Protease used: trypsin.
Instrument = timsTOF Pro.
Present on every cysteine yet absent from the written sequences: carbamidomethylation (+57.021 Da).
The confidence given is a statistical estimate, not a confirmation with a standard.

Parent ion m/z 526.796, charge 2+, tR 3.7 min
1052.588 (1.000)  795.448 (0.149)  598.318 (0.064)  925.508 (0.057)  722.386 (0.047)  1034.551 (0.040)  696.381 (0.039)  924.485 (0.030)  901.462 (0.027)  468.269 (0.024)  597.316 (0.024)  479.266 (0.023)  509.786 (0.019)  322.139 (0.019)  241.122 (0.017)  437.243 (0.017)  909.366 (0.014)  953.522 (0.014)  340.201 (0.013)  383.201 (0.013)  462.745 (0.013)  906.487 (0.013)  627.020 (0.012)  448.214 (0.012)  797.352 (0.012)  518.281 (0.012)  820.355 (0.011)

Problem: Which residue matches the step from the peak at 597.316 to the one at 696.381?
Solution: The residue mass of valine (V) is 99.068, which matches the gap of 99.065.

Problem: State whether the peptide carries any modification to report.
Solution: No, none to report.

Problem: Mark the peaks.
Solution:
m/z 241.122: b2-NH3
m/z 462.745: y8++
m/z 468.269: y4
m/z 518.281: precursor-NH3++
m/z 597.316: y5
m/z 696.381: y6
m/z 722.386: b6
m/z 795.448: y7
m/z 906.487: y8-H2O
m/z 924.485: y8
m/z 1052.588: precursor

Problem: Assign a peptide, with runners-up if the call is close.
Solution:
1. KEVVEHGVR (99%)

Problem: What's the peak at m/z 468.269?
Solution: m/z 468.269 represents y4, namely the last 4 residues (HGVR), charge 1+.

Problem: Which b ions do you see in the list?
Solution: b6.

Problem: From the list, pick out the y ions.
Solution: y4, y5, y6, y7 and y8.

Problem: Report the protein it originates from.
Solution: Ribonucleoside-diphosphate reductase (SAMN05444388_11141, A0A1M5T9S9), residues 587 to 595 (shared; other genes: 1).